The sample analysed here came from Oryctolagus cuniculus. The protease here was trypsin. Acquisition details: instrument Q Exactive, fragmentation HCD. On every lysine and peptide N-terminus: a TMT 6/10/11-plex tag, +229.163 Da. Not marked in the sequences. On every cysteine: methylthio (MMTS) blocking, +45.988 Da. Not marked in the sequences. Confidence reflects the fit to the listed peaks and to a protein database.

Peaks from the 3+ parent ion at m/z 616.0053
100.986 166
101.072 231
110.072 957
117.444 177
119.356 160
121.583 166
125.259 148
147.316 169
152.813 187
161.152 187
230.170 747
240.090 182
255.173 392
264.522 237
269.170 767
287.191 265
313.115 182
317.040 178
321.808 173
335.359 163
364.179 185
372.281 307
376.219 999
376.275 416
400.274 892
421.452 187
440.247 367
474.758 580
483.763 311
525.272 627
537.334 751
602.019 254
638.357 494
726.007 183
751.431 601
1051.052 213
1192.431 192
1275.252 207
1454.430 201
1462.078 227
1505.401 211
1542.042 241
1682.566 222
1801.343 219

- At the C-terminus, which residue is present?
  K, that is, lysine.

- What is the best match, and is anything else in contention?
  GIHVDQSELLCK
ID confidence: 98%

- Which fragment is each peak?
  101.072 is Q immonium, 110.072 is H immonium, 230.170 is tag ion, 269.170 is b3^2, 287.191 is b1, 372.281 is a2, 376.219 is b5^2, 376.275 is y1, 400.274 is b2, 440.247 is b6^2, 474.758 is b7-18^2, 483.763 is b7^2, 525.272 is y2, 537.334 is b3, 638.357 is y3, 751.431 is b5

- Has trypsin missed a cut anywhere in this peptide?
  None were missed.

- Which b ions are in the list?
  b1, b2, b3, b5, b6 and b7.

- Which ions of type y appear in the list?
  y1, y2 and y3.

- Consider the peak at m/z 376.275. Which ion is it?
  The identity of the m/z 376.275 peak is y1: the last residue (K), charge 1+.